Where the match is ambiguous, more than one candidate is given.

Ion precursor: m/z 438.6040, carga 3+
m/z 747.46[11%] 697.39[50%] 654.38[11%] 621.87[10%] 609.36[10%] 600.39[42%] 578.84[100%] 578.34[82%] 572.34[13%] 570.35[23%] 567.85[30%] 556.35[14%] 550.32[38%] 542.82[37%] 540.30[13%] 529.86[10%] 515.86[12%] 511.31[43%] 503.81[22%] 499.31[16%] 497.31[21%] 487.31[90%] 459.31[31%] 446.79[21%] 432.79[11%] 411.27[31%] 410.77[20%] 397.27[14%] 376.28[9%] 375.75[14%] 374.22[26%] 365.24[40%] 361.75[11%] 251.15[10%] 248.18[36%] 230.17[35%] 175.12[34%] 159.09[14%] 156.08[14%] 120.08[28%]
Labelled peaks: 175.12: y1 +R, 487.31: y5, 600.39: y6 +L, 230.17: intact tag
Best candidate: [TMT6plex]-LEELLLGAAR
Probability correct: 0.55
Also possible: none close

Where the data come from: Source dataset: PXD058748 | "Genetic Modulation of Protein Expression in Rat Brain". Sample organism: Rattus norvegicus. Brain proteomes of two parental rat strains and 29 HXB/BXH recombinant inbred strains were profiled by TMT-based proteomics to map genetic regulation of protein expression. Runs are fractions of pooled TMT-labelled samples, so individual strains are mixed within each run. Experimental condition: material: whole brain. Proteins were subjected to digestion with trypsin. Note that the data were acquired on Orbitrap Fusion with HCD fragmentation.